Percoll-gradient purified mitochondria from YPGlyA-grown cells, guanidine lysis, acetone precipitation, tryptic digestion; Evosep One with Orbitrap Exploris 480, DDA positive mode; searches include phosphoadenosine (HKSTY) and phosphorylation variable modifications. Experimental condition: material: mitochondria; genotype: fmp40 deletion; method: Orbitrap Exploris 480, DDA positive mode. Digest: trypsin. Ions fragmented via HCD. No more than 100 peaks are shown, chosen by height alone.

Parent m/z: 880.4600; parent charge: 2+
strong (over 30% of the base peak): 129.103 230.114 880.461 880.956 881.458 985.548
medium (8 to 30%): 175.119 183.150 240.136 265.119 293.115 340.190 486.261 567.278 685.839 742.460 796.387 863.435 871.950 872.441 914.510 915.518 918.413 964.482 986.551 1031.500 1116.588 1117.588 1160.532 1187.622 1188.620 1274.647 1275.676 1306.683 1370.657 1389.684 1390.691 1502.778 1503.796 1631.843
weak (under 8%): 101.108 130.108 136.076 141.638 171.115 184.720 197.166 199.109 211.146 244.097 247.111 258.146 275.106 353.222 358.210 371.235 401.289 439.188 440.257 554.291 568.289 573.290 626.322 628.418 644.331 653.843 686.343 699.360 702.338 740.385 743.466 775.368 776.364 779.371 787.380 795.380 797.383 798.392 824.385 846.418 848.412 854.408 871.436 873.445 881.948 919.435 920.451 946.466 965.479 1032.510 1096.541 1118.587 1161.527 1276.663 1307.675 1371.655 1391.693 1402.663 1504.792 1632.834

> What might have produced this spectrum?
KELDSAMAGDNAGVLLR
Assignment confidence: 0.99
Alternatives: n/a

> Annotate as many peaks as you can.
* 101.108 = a1
* 175.119 = y1
* 240.136 = b2-H2O
* 258.146 = b2
* 353.222 = b3-H2O
* 371.235 = b3
* 401.289 = y3
* 486.261 = b4
* 573.290 = b5
* 626.322 = b6-H2O
* 628.418 = y6
* 644.331 = b6
* 742.460 = y7
* 743.466 = y7 isotope
* 775.368 = b7
* 871.950 = p-NH3++
* 880.461 = p++
* 880.956 = p++ isotope
* 881.458 = p++ 2nd isotope
* 914.510 = y9
* 915.518 = y9 isotope
* 985.548 = y10
* 986.551 = y10 isotope
* 1116.588 = y11
* 1117.588 = y11 isotope
* 1118.587 = y11 2nd isotope
* 1187.622 = y12
* 1188.620 = y12 isotope
* 1274.647 = y13
* 1389.684 = y14
* 1390.691 = y14 isotope
* 1391.693 = y14 2nd isotope
* 1502.778 = y15

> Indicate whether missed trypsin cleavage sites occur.
n = 1; after K1.

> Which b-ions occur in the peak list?
b2, b3, b4, b5, b6 and b7.

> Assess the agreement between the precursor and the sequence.
Calculated m/z 880.4540 implies an error of +6.8 ppm.

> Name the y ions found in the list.
y1, y3, y6, y7, y9, y10, y11, y12, y13, y14 and y15.